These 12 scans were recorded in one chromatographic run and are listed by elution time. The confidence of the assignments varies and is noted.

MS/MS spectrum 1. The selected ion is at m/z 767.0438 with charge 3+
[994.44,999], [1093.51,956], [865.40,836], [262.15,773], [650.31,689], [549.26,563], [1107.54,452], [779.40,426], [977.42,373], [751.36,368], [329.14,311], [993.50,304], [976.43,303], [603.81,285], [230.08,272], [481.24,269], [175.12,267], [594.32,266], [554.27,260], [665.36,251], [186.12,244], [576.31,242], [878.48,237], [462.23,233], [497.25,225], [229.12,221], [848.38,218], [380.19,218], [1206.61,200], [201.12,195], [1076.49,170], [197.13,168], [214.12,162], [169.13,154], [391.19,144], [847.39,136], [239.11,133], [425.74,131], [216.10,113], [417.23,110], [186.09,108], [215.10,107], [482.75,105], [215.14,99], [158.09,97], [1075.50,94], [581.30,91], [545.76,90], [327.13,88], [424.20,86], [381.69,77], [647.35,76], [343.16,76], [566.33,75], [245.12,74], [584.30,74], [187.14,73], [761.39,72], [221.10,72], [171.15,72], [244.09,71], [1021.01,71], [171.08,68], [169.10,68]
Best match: LEHTVANLDNVAENTQSAESR selected as M+1
Assignment confidence: fairly confident, 85%
Other contenders: anything else, doubtful, 15%
What each peak is:
175.12	y1
262.15	y2
391.19	y3
462.23	y4
549.26	y5
380.19	b3
481.24	b4
878.48	b8
993.50	b9
497.25	b9(2+)
1107.54	b10
554.27	b10(2+)
1206.61	b11
603.81	b11(2+)
158.09	y1-NH3
245.12	y2-NH3
545.76	b10-NH3(2+)
215.14	a2
329.14	int(DNV)
343.16	int(NLD)

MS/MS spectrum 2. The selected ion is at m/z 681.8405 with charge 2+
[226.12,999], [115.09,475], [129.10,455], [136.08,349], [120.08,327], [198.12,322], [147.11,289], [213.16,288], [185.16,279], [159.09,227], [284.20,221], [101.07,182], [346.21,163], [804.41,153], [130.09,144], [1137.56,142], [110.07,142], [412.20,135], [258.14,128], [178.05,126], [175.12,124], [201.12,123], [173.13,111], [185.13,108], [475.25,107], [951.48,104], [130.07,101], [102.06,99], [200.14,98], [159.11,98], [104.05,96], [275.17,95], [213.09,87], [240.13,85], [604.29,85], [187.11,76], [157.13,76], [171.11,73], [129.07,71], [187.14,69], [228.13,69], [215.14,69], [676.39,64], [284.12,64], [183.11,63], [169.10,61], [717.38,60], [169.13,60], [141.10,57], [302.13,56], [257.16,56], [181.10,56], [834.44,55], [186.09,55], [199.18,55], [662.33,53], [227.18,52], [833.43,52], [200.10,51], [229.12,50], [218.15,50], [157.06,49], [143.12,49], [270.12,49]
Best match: PQWFSIEEAQK
Assignment confidence: confident, 99%
What each peak is:
147.11	y1
275.17	y2
346.21	y3
475.25	y4
604.29	y5
717.38	y6
804.41	y7
951.48	y8
1137.56	y9
226.12	b2
412.20	b3
129.10	y1-H2O
130.09	y1-NH3
257.16	y2-H2O
258.14	y2-NH3
198.12	a2
101.07	imm. Q
102.06	imm. E
120.08	imm. F
159.09	imm. W

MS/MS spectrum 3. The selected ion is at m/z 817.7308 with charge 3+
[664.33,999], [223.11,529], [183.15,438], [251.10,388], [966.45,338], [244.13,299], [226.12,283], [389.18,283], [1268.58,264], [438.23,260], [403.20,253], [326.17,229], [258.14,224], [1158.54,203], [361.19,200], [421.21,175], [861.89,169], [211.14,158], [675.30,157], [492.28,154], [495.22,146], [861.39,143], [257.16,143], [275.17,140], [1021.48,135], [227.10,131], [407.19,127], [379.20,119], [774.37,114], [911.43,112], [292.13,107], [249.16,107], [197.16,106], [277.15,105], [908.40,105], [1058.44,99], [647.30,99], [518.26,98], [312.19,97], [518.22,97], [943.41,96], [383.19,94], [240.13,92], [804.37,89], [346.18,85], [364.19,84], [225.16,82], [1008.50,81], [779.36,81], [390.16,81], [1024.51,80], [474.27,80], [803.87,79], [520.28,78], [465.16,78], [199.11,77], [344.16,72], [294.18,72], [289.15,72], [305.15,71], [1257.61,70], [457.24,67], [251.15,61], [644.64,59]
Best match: unidentified

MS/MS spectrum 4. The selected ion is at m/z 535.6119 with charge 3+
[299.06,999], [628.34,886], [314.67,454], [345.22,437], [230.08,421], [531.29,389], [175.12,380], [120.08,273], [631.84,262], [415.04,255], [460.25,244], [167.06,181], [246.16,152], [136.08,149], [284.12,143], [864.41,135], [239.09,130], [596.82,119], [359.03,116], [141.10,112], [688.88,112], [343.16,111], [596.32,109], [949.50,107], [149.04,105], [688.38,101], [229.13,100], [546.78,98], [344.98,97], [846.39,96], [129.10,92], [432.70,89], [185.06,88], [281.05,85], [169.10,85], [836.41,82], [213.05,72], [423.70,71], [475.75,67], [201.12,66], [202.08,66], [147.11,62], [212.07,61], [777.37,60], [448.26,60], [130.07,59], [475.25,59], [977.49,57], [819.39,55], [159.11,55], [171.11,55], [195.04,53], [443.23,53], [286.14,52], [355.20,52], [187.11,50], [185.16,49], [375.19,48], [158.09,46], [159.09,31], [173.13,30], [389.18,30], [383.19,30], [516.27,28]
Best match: DNLAVLESLPADVAR with a sodium ion in place of a proton (+21.982 Da); the site is not settled
Assignment confidence: fairly confident, 90%
What each peak is:
175.12	y1
246.16	y2
345.22	y3
460.25	y4
531.29	y5
628.34	y6
314.67	y6(2+)
546.78	y10(2+)
596.32	y11(2+)
631.84	y12(2+)
688.38	y13(2+)
230.08	b2
343.16	b3
777.37	b7
864.41	b8
977.49	b9
158.09	y1-NH3
229.13	y2-NH3
443.23	y4-NH3
212.07	b2-H2O
213.05	b2-NH3
846.39	b8-H2O
202.08	a2
836.41	a8
949.50	a9
141.10	int(PA-CO)
169.10	int(PA)
171.11	int(AV)
173.13	int(SL-CO)
201.12	int(SL)
284.12	int(PAD)
286.14	int(ADV)
383.19	int(PADV)
596.82	y11(2+)+i
688.88	y13(2+)+i

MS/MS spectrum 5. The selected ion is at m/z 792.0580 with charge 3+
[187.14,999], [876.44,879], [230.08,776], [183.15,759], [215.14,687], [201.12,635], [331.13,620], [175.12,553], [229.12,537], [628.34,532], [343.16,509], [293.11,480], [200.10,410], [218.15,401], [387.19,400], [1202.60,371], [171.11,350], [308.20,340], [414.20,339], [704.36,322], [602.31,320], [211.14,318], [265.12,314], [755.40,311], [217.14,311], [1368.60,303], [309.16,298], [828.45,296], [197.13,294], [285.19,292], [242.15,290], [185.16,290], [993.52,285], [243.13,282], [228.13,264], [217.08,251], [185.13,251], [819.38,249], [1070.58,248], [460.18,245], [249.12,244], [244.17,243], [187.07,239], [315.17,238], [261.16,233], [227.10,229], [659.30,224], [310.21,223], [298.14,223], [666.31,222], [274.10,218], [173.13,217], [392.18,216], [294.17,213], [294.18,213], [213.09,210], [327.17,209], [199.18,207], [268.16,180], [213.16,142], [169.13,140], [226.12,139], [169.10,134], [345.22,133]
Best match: LDSADASGFPPIPTQPIGFEDAK selected as M+1
Assignment confidence: fairly confident, 90%
What each peak is:
218.15	y2
666.31	y6
876.44	y8
1202.60	y11
755.40	y14(2+)
229.12	b2
315.17	y3-H2O
298.14	b3-H2O
201.12	a2

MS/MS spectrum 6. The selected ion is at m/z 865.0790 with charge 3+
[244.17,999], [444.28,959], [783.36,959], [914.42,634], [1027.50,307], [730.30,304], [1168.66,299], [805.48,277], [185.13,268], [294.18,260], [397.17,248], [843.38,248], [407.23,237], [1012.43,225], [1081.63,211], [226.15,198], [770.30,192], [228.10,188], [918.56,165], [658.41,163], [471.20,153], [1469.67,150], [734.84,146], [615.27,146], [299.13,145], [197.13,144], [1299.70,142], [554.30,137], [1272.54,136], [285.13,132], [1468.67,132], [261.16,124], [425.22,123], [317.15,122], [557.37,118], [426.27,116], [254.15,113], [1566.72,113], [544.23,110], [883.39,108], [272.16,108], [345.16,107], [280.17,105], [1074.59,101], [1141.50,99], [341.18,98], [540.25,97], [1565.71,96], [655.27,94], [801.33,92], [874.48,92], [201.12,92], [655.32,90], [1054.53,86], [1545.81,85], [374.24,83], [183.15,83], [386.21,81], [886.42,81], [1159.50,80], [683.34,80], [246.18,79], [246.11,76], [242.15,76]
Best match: MQHFADIALPPVMDDDIEFYPK selected as M+1
Assignment confidence: confident, 99%
What each peak is:
244.17	y2
407.23	y3
554.30	y4
683.34	y5
1141.50	y9
1272.54	y10
1468.67	y12
734.84	y12(2+)
1565.71	y13
783.36	y13(2+)
397.17	b3
544.23	b4
615.27	b5
730.30	b6
843.38	b7
914.42	b8
1027.50	b9
226.15	y2-H2O
299.13	b5-H2O(2+)
886.42	a8
185.13	int(IA)
197.13	int(PV)
285.13	int(HF)
294.18	int(PPV)
425.22	int(PPVM)
471.20	int(HFAD)
540.25	int(PPVMD)
655.27	int(PPVMDD)
1469.67	y12+i
1566.72	y13+i

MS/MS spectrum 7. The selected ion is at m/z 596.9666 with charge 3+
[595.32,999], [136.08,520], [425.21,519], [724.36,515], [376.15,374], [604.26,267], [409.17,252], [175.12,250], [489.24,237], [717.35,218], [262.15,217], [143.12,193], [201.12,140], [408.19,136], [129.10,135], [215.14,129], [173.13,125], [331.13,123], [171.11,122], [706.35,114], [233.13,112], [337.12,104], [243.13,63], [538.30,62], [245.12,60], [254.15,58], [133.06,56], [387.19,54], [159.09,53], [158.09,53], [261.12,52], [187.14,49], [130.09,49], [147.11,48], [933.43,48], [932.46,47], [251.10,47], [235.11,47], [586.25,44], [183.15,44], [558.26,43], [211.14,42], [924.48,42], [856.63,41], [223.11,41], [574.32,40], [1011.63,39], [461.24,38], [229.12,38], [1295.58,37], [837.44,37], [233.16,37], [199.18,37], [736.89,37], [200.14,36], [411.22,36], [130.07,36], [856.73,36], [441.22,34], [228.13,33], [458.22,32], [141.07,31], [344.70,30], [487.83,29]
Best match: LPYDIDFSLEGIYSR selected as M+1
Assignment confidence: confident, 98%
What each peak is:
175.12	y1
262.15	y2
425.21	y3
538.30	y4
595.32	y5
724.36	y6
837.44	y7
924.48	y8
211.14	b2
489.24	b4
717.35	b6
158.09	y1-NH3
245.12	y2-NH3
408.19	y3-NH3
706.35	y6-H2O
933.43	b8-H2O
183.15	a2
461.24	a4
143.12	int(GI-CO)
171.11	int(GI)
173.13	int(SL-CO)
201.12	int(SL)
215.14	int(LE-CO)
223.11	int(YS-CO)
229.12	int(DI)
233.13	int(PY-CO)
235.11	int(FS)
243.13	int(LE)
251.10	int(YS)
261.12	int(PY)
376.15	int(PYD)
604.26	int(PYDID)
136.08	imm. Y

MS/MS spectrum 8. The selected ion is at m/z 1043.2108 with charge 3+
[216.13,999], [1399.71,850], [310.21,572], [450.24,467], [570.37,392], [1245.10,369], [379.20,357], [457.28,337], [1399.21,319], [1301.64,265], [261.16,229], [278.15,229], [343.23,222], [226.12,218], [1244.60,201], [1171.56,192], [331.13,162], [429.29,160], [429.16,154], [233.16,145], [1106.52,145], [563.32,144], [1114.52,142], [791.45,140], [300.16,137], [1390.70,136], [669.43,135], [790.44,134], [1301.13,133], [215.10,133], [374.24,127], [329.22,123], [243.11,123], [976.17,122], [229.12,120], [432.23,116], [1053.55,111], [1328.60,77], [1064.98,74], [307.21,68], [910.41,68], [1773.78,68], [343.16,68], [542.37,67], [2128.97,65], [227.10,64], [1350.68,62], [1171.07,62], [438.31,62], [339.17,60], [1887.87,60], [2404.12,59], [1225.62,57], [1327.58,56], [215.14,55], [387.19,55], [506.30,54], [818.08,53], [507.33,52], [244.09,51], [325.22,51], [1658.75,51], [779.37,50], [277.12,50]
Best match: LSKPVIFLVN[Deamidated]QLDSDKC[Carbamidomethyl]DFDNLIATMK selected as M+2
Assignment confidence: tentative, 50%
Other contenders: LSKPVIFLVNQLDSDKC[Carbamidomethyl]DFDN[Deamidated]LIATMK selected as M+2, doubtful, 25%; LSKPVIFLVNQ[Deamidated]LDSDKC[Carbamidomethyl]DFDNLIATMK selected as M+2, doubtful, 15%
What each peak is (first sequence):
278.15	y2
379.20	y3
450.24	y4
563.32	y5
790.44	y7
1327.58	y11
2128.97	y18
1064.98	y18(2+)
1114.52	y19(2+)
1171.07	y20(2+)
1244.60	y21(2+)
1301.13	y22(2+)
1350.68	y23(2+)
1399.21	y24(2+)
329.22	b3
1225.62	b21(2+)
432.23	y4-H2O
1390.70	y24-NH3(2+)
507.33	b5-H2O
310.21	int(PVI)
325.22	int(KPV)
343.16	int(VN[Deamidated]Q)
374.24	int(IFL)
438.31	int(KPVI)
457.28	int(PVIF)
570.37	int(PVIFL)
669.43	int(PVIFLV)
791.45	y7+i
1171.56	y20(2+)+i
1245.10	y21(2+)+i
1301.64	y22(2+)+i
1399.71	y24(2+)+i

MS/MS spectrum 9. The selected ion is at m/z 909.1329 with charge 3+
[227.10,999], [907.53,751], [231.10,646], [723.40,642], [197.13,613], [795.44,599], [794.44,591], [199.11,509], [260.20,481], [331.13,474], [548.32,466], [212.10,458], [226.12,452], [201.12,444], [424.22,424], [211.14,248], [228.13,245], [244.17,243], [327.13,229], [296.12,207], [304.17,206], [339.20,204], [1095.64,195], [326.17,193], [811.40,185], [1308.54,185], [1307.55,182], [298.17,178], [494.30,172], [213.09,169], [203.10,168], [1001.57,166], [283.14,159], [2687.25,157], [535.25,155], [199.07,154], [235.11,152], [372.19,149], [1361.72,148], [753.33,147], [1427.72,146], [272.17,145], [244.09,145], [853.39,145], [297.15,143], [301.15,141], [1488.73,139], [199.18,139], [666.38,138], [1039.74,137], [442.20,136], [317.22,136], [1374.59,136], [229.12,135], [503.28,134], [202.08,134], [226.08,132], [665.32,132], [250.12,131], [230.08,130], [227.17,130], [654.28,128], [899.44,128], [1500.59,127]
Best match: KGNSDIGSGFNDDPLWLIAGTAAYIK selected as M+2
Assignment confidence: leaning, 70%
Other contenders: KGNSDIGSGFNDDPLWLIAGTAAYLK selected as M+2, doubtful, 20%
Leucine and isoleucine cannot be told apart here.
What each peak is (first sequence):
260.20	y2
494.30	y4
666.38	y6
723.40	y7
794.44	y8
907.53	y9
1307.55	b13
654.28	b13(2+)
283.14	b3-NH3
272.17	a3
202.08	int(GSG)
301.15	int(AGTA)
326.17	int(DPL)
795.44	y8+i

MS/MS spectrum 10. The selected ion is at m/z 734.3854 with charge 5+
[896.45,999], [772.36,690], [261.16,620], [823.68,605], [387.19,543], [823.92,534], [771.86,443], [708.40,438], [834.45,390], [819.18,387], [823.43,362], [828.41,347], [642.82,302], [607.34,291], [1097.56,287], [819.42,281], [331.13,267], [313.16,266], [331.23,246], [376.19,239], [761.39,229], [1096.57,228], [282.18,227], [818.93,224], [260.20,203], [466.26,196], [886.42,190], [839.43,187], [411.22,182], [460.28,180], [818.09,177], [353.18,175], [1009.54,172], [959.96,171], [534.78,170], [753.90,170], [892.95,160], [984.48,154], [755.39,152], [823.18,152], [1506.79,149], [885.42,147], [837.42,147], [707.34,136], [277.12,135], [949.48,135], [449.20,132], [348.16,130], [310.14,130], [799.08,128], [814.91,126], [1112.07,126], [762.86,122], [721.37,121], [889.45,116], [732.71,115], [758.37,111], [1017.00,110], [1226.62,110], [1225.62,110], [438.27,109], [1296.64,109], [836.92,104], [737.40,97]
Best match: FLDPPLHEFLPHTDEEIKPLAESLGMTFEALK selected as M+3
Assignment confidence: confident, 99%
What each peak is:
260.20	y2
331.23	y3
460.28	y4
607.34	y5
708.40	y6
839.43	y7
896.45	y8
1009.54	y9
1225.62	y11
1296.64	y12
1506.79	y14
753.90	y14(2+)
819.42	y22(3+)
261.16	b2
376.19	b3
949.48	b8
282.18	int(PLA)
310.14	int(DPP)
348.16	int(FEA)
411.22	int(PLAE)
449.20	int(TFEA)
721.37	int(PPLHEF)
737.40	int(PLHEFL)
1226.62	y11+i

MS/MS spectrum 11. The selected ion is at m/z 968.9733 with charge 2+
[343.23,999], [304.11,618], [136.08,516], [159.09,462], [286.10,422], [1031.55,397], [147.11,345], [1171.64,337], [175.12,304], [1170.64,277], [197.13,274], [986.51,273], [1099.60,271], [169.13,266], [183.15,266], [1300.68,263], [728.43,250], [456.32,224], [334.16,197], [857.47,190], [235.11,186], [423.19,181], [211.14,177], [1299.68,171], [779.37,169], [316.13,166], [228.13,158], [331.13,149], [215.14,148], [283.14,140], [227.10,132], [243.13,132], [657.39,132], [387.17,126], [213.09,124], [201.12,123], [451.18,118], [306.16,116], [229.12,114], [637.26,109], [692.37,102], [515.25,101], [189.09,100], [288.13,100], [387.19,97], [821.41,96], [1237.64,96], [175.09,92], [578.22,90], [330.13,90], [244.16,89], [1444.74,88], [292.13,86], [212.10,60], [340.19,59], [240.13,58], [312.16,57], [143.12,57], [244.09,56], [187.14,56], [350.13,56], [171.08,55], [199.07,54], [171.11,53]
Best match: TSDFWEALEEASNLPVK selected as M+1
Assignment confidence: confident, 99%
What each peak is:
147.11	y1
343.23	y3
456.32	y4
657.39	y6
728.43	y7
857.47	y8
986.51	y9
1099.60	y10
1170.64	y11
1299.68	y12
189.09	b2
304.11	b3
451.18	b4
637.26	b5
171.08	b2-H2O
286.10	b3-H2O
423.19	a4
169.13	int(PV-CO)
183.15	int(LP-CO)
197.13	int(PV)
211.14	int(LP)
215.14	int(LE-CO)
228.13	int(NL)
243.13	int(LE)
288.13	int(WE-CO)
306.16	int(FW-CO)
316.13	int(WE)
330.13	int(EEA)
334.16	int(FW)
350.13	int(SDF)
387.17	int(WEA)
578.22	int(DFWE)
159.09	imm. W
1171.64	y11+i
1300.68	y12+i

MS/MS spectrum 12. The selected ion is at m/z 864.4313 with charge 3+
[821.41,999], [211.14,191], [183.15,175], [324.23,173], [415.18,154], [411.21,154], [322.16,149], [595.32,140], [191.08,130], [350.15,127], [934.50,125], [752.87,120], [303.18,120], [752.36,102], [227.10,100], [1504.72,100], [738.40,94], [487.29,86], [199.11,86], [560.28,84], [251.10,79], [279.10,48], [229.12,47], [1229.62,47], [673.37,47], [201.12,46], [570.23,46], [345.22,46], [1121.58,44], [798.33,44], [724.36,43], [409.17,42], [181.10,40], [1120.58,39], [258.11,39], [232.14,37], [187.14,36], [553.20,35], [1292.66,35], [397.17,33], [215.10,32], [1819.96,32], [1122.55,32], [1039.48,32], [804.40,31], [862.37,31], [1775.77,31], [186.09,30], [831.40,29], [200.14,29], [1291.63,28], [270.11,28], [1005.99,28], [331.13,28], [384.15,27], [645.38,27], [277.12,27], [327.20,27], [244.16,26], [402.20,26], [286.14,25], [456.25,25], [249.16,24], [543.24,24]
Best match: YWPILPTTDPN[Deamidated]GNWLPESYIGR selected as M+1
Assignment confidence: fairly confident, 85%
Other contenders: anything else, doubtful, 15%
What each peak is:
232.14	y2
345.22	y3
595.32	y5
724.36	y6
821.41	y7
411.21	y7(2+)
934.50	y8
1120.58	y9
1291.63	y11
752.36	y13(2+)
350.15	b2
560.28	b4
673.37	b5
402.20	y7-H2O(2+)
322.16	a2
645.38	a5
181.10	int(PT-H2O)
183.15	int(PI-CO)
199.11	int(PT)
211.14	int(PI)
227.10	int(PE)
251.10	int(SY)
270.11	int(PN[Deamidated]G)
324.23	int(PIL)
384.15	int(PN[Deamidated]GN)
415.18	int(PTTD)
570.23	int(PN[Deamidated]GNW)
752.87	y13(2+)+i
1121.58	y9+i

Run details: Peptides were produced with trypsin as the protease. The spectra come from Q Exactive, and fragmentation was by HCD.